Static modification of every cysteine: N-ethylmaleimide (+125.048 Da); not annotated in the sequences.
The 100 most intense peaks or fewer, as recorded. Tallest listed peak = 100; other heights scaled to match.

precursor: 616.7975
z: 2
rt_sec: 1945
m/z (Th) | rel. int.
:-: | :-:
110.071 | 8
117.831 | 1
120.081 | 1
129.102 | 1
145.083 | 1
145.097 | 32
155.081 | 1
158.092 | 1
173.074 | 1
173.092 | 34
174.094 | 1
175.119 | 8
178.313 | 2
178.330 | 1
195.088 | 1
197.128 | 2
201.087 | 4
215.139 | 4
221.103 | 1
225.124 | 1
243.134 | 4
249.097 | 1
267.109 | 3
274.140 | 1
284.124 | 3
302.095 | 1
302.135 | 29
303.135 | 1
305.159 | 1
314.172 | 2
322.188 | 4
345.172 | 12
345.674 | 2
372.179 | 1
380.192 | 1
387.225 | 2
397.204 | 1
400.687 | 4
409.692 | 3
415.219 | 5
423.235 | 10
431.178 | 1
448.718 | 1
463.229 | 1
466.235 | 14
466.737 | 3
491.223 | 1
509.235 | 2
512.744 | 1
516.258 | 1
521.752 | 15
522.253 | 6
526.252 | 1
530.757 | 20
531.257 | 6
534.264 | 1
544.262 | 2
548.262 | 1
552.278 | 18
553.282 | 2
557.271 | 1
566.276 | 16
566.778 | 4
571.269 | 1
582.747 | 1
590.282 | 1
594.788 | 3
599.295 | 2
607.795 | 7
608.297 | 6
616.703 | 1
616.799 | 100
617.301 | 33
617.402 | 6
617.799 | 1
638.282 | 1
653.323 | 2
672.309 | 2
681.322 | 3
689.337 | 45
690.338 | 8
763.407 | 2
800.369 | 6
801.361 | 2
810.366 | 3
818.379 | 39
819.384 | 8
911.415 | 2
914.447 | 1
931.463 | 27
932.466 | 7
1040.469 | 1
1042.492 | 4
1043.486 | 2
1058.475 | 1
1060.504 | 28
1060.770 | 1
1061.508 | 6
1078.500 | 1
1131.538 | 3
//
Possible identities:
#1 TAELEHETFR (prob. 0.99)
Calculated mass: 1231.5833 Da; Share of listed intensity explained: 94%; Cleavages seen: 9 of 9; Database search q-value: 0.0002; Order taken from the database: none
Peak annotations: 110.071 [immonium H], 120.081 [immonium F], 145.097 [a2], 155.081 [b2-H2O], 158.092 [y1-NH3], 173.092 [b2], 174.094 [b2 isotope], 175.119 [y1], 201.087 [int. AE], 215.139 [int. EL-CO], 225.124 [int. EL-H2O], 243.134 [int. EL], 249.097 [int. EH-H2O], 267.109 [int. EH], 274.140 [a3], 284.124 [b3-H2O], 302.135 [b3], 303.135 [b3 isotope], 305.159 [y2-NH3], 314.172 [int. AEL], 322.188 [y2], 345.172 [y5^2+], 345.674 [y5^2+ isotope], 372.179 [int. ELE], 380.192 [int. LEH], 387.225 [a4], 397.204 [b4-H2O], 400.687 [y6-H2O^2+], 409.692 [y6^2+], 415.219 [b4], 423.235 [y3], 466.235 [y7^2+], 466.737 [y7^2+ isotope], 509.235 [int. ELEH], 521.752 [y8-H2O^2+], 522.253 [y8-H2O^2+ isotope], 526.252 [b5-H2O], 530.757 [y8^2+], 531.257 [y8^2+ isotope], 534.264 [y4-H2O], 544.262 [b5], 552.278 [y4], 553.282 [y4 isotope], 557.271 [y9-H2O^2+], 566.276 [y9^2+], 566.778 [y9^2+ isotope], 607.795 [precursor-H2O^2+], 608.297 [precursor-H2O^2+ isotope], 616.799 [precursor^2+], 617.301 [precursor^2+ isotope], 617.799 [precursor^2+ 2nd isotope], 653.323 [a6], 672.309 [y5-NH3], 681.322 [b6], 689.337 [y5], 690.338 [y5 isotope], 800.369 [y6-H2O], 810.366 [b7], 818.379 [y6], 819.384 [y6 isotope], 911.415 [b8], 931.463 [y7], 932.466 [y7 isotope], 1040.469 [b9-H2O], 1042.492 [y8-H2O], 1043.486 [y8-H2O isotope], 1058.475 [b9], 1060.504 [y8], 1061.508 [y8 isotope], 1131.538 [y9]

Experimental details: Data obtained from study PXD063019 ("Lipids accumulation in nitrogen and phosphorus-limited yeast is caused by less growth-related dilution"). Organisms in this study: Yarrowia lipolytica and Rhodotorula toruloides. Sample conditions: strain: IFO0880; material: cells; method: label-free data-dependent acquisition, Orbitrap Fusion Lumos. Cleaved with trypsin. The fragments were produced by HCD.